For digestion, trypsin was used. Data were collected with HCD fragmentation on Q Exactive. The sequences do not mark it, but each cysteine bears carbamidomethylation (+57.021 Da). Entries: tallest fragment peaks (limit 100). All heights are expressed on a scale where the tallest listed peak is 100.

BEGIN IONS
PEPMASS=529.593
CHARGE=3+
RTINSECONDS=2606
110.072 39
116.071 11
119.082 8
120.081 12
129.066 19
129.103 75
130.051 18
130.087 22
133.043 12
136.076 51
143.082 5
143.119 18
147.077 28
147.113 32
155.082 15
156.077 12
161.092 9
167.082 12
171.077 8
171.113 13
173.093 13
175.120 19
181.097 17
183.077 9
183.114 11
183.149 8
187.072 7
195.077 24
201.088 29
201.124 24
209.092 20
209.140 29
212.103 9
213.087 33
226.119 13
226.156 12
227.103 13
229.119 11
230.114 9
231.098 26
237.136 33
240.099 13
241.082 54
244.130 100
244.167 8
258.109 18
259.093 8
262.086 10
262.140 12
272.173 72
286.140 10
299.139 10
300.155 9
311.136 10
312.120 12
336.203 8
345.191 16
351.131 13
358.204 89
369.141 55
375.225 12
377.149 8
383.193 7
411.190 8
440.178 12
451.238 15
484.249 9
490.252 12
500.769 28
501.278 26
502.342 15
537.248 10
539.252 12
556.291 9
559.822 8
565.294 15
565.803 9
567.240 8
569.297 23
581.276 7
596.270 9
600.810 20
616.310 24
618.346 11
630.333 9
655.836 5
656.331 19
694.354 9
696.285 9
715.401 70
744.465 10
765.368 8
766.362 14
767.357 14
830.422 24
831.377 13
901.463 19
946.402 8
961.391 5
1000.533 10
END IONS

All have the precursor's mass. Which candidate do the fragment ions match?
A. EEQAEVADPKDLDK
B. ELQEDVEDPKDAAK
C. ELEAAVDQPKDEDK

Select A (EEQAEVADPKDLDK).

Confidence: 99%
Marked peaks: {"147.113": "y1", "262.140": "y2", "375.225": "y3", "490.252": "y4", "618.346": "y5", "715.401": "y6", "358.204": "y6²⁺", "830.422": "y7", "901.463": "y8", "451.238": "y8²⁺", "1000.533": "y9", "500.769": "y9²⁺", "565.294": "y10²⁺", "600.810": "y11²⁺", "259.093": "b2", "129.103": "y1-H2O", "130.087": "y1-NH3", "244.130": "y2-H2O", "556.291": "y10-H2O²⁺", "655.836": "y12-H2O²⁺", "656.331": "y12-NH3²⁺", "241.082": "b2-H2O", "369.141": "b3-H2O", "440.178": "b4-H2O", "231.098": "a2", "286.140": "internal VAD", "300.155": "internal AEV", "383.193": "internal VADP", "569.297": "internal PKDLD"}